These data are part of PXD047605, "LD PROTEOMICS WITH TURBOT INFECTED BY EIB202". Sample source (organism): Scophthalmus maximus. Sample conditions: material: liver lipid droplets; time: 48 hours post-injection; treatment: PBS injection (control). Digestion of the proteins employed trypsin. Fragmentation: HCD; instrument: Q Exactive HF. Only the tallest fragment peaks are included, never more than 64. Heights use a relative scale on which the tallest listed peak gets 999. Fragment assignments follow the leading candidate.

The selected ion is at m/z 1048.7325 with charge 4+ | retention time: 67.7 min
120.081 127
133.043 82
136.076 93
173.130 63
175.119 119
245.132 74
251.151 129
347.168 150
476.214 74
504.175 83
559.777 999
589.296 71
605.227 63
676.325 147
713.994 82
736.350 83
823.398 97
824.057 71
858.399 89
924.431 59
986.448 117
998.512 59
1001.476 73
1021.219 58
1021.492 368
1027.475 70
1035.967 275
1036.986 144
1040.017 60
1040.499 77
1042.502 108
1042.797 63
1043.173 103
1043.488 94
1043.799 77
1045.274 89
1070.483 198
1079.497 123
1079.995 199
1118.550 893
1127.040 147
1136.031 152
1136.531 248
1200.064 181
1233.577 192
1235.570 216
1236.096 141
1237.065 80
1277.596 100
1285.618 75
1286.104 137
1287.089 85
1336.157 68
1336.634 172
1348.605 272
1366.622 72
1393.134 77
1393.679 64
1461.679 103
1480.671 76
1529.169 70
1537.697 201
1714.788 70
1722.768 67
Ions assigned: 120.081 -> imm. F, 133.043 -> imm. C(cam), 175.119 -> y1, 251.151 -> b2, 347.168 -> y3, 476.214 -> y4, 504.175 -> int(C[Carbamidomethyl]LDD), 559.777 -> y10²⁺, 589.296 -> y5, 676.325 -> y6, 823.398 -> y7, 824.057 -> b23³⁺, 924.431 -> b9, 986.448 -> b18²⁺, 1021.492 -> y9, 1027.475 -> b19-NH3²⁺, 1035.967 -> b19²⁺, 1070.483 -> b20-H2O²⁺, 1079.497 -> b20²⁺, 1079.995 -> b20²⁺ 13C, 1118.550 -> y10, 1127.040 -> b21-H2O²⁺, 1136.031 -> b21²⁺, 1136.531 -> b21²⁺ 13C, 1200.064 -> b22²⁺, 1233.577 -> y11, 1235.570 -> b23²⁺, 1277.596 -> b24-NH3²⁺, 1286.104 -> b24²⁺, 1348.605 -> y12, 1461.679 -> y13, 1529.169 -> b28-NH3²⁺, 1537.697 -> b28²⁺, 1714.788 -> b16, 1722.768 -> y15
Candidate: IHGVDVDTSFFTGNHSPC[Carbamidomethyl]VSIQATC[Carbamidomethyl]LDDPPTFSLEGDR
Estimated confidence: 0.99
Other possibilities: none found
Modified residues: carbamidomethylation on C18 and carbamidomethylation on C25 | Theoretical neutral mass: 4190.8950 Da | Backbone bonds with an ion: 21 of 37 | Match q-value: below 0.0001 | From protein: Allantoate amidinohydrolase (allc, A0A8D3E0B3) | Position in protein: 86-123 | Taxon: Scophthalmus maximus | Neutral mass: 4190.901 Da